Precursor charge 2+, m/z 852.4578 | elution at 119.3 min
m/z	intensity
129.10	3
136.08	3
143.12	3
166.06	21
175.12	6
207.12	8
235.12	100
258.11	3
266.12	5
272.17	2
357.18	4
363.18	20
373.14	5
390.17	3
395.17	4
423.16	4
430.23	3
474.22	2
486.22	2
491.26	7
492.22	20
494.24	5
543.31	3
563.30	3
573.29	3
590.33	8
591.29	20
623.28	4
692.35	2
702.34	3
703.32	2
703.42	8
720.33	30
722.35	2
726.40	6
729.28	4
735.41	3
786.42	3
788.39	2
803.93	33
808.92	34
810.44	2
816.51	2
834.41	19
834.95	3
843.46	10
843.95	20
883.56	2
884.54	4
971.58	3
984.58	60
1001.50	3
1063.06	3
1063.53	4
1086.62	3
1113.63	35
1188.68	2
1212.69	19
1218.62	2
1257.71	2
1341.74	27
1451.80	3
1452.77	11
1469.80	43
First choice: PHQEVEPALIVSGATR
Estimated confidence: confident
Modifications: none
Calculated monoisotopic mass: 1702.9002 Da
Peak assignments: 175.12 -> y1+; 491.26 -> y5+; 590.33 -> y6+; 984.58 -> y10+; 1113.63 -> y11+; 1212.69 -> y12+; 1341.74 -> y13+; 1469.80 -> y14+; 803.93 -> y15++; 235.12 -> b2+; 363.18 -> b3+; 492.22 -> b4+; 591.29 -> b5+; 720.33 -> b6+; 1451.80 -> y14-H2O+; 1452.77 -> y14-NH3+; 726.40 -> y14-H2O++; 207.12 -> a2+; 563.30 -> a5+; 843.46 -> precursor-H2O++; 843.95 -> precursor-NH3++; 258.11 -> internal QE; 266.12 -> internal HQ; 357.18 -> internal QEV; 395.17 -> internal HQE; 494.24 -> internal HQEV

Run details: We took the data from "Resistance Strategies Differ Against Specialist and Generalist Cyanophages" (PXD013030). Recorded for this sample: organism: Synechococcus; treatment: cyanophage infection. Digestion: trypsin. Spectra from Q Exactive, fragmentation method HCD.